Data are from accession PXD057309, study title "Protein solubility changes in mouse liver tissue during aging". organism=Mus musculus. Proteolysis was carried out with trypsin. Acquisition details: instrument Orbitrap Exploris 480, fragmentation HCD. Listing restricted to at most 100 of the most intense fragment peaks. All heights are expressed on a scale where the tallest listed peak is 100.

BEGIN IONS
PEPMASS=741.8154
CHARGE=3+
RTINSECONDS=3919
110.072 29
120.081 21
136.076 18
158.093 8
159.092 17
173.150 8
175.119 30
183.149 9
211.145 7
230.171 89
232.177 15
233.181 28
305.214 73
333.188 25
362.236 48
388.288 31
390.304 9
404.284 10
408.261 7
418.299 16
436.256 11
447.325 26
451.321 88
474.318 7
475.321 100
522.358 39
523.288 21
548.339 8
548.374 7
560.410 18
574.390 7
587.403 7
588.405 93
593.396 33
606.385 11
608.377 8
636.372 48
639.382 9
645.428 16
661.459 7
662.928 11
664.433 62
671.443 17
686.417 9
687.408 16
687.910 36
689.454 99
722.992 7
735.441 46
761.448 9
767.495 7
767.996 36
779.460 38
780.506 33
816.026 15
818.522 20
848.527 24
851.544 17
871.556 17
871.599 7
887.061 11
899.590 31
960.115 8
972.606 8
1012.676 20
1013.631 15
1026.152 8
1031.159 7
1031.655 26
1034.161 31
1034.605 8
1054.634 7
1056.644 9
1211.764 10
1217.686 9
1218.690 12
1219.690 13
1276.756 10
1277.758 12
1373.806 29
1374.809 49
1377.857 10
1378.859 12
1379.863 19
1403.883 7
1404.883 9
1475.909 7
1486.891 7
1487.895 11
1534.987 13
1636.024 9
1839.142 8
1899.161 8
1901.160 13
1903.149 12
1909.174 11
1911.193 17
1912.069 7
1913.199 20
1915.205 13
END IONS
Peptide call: (tmtpro)-GLITPIIK(tmtpro)DAAAK(tmtpro) 99%
Modifications: a TMTpro tag on the N-terminus, a TMTpro tag on K8 and a TMTpro tag on K13
Explained intensity: 49%
Peak assignments: 451.321 -> y1 | 522.358 -> y2 | 593.396 -> y3 | 664.433 -> y4 | 779.460 -> y5 | 1211.764 -> y6 | 606.385 -> y6^2 | 662.928 -> y7^2 | 1534.987 -> y9 | 767.996 -> y9^2 | 1636.024 -> y10 | 818.522 -> y10^2 | 362.236 -> b1 | 475.321 -> b2 | 588.405 -> b3 | 689.454 -> b4 | 899.590 -> b6 | 1012.676 -> b7 | 722.992 -> b8^2 | 780.506 -> b9^2 | 816.026 -> b10^2 | 851.544 -> b11^2 | 887.061 -> b12^2 | 761.448 -> y5-H2O | 671.443 -> b4-H2O | 447.325 -> a2 | 560.410 -> a3 | 661.459 -> a4 | 871.599 -> a6 | 183.149 -> internal PI-CO | 211.145 -> internal PI | 548.339 -> internal K(tmtpro)D | 871.556 -> internal PIIK(tmtpro)D | 305.214 -> tag ion
Likely also present: (tmtpro)-MSLVLPPTVVK(tmtpro)DSAR [z=3] - 175.119 -> y1 | 333.188 -> y3 | 523.288 -> b2 | 636.372 -> b3 | 735.441 -> b4 | 848.527 -> b5 | 1276.756 -> y9 | 1373.806 -> y10 | 1486.891 -> y11